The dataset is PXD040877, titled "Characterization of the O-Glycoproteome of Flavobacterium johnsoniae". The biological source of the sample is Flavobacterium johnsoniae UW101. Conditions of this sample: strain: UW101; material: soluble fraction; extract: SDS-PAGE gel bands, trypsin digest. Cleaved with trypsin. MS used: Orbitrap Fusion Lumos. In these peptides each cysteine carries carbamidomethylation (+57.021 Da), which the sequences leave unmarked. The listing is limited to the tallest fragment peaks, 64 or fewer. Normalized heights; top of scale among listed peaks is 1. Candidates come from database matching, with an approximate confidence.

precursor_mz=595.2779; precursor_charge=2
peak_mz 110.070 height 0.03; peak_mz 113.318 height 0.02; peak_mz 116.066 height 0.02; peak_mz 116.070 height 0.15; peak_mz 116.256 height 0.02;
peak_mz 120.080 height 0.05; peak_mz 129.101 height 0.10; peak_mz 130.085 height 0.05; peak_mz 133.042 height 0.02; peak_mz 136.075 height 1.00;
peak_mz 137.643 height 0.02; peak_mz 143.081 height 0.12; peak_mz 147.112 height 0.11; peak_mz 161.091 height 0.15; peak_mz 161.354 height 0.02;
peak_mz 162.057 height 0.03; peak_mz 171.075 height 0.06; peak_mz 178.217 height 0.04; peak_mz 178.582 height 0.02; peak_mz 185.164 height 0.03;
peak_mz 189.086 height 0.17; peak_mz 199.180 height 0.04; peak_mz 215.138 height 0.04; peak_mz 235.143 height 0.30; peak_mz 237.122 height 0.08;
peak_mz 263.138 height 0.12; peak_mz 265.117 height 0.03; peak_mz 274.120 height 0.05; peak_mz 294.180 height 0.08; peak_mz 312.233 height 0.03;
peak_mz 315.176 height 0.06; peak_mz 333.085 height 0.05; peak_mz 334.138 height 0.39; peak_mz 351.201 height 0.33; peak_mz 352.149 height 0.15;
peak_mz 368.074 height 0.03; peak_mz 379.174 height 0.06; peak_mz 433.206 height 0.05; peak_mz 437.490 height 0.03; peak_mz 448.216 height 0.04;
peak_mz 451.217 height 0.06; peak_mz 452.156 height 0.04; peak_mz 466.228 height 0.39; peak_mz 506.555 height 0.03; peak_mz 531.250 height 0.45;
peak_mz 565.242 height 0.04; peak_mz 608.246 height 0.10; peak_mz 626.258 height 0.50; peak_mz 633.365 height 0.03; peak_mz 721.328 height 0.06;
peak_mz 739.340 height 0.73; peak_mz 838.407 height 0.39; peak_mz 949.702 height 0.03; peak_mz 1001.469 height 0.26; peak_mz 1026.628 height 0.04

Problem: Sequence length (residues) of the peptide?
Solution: Residue count: 10.

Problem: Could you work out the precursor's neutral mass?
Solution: 1188.541 Da; that is (m/z − 1.00728) times 2.

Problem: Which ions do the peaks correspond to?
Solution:
y1+ 147.112
y2+ 294.180
y3+ 351.201
y4+ 466.228
y5+ 626.258
y6+ 739.340
y7+ 838.407
y8+ 1001.469
b2+ 189.086
b3+ 352.149
b4+ 451.217
y1-H2O+ 129.101
y1-NH3+ 130.085
y4-H2O+ 448.216
b2-H2O+ 171.075
b3-H2O+ 334.138
b4-H2O+ 433.206
a2+ 161.091
int YV-CO 235.143
int TY-CO 237.122
int YV 263.138
int TY 265.117
int IC 274.120
int CN[Deamidated]G 333.085
F immonium 120.080
C(cam) immonium 133.042
Y immonium 136.075

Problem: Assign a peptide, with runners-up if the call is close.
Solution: STYVICN[Deamidated]GFK
P(correct): 0.99